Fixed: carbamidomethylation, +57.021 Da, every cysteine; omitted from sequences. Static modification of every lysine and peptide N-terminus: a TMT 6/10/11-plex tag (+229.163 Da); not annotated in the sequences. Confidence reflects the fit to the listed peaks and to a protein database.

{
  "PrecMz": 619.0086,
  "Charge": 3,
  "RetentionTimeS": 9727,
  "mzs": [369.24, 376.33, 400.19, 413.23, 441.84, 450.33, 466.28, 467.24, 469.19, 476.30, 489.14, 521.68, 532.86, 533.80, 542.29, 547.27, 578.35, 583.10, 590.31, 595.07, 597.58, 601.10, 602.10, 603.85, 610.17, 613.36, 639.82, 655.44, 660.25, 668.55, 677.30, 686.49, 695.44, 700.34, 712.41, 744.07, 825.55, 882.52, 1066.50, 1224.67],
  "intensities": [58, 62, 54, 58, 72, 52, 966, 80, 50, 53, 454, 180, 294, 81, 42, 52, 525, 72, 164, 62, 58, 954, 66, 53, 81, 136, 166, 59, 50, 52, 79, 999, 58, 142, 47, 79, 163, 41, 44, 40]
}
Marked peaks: 369.24 -> y3 +PPR | 466.28 -> y4 +P | 613.36 -> y5 +F | 700.34 -> y6 +S | 601.10 -> y11 2+ | 542.29 -> b3 +SPQ | 655.44 -> b4 +L | 712.41 -> b5 +G | 825.55 -> b6 +L | 882.52 -> b7 +G | 441.84 -> b7 2+ | 521.68 -> b8 2+ +C | 578.35 -> b9 2+ +L | 744.07 -> b12 2+ +SFP | 1224.67 -> b10-H2O | 686.49 -> b11-H2O 2+ | 467.24 -> y4 M+1
ID: SPQLGLGCLSFPPPR (confident)
Mods: only the fixed ones | Formula: C81[13C]4H136N21[15N]O22S | Monoisotopic mass: 1854.0025 Da | Mass error: +0.8 ppm | Bond coverage: 10 of 14 | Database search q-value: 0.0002 | Protein match: WD repeat-containing protein WRAP73 (WRAP73, Q9P2S5) | Location: 281-295 | Organism: Homo sapiens | Order taken from the database: S1-Q3, P13-R15

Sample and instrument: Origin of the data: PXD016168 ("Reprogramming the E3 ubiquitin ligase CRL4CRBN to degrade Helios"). Organism: Homo sapiens. The sample: run type: fraction series; strain: Jurkat; material: cells; health: T-cell acute lymphoblastic leukemia cell line; time: 4 hours; tmt channels: vehicle (DMSO) x3, ALV1 1 µM, ALV2 1 µM; fraction: 7. The proteins underwent trypsin digestion. Instrument: Orbitrap Fusion Lumos, CID. Fragment m/z values are accurate only to about 0.5.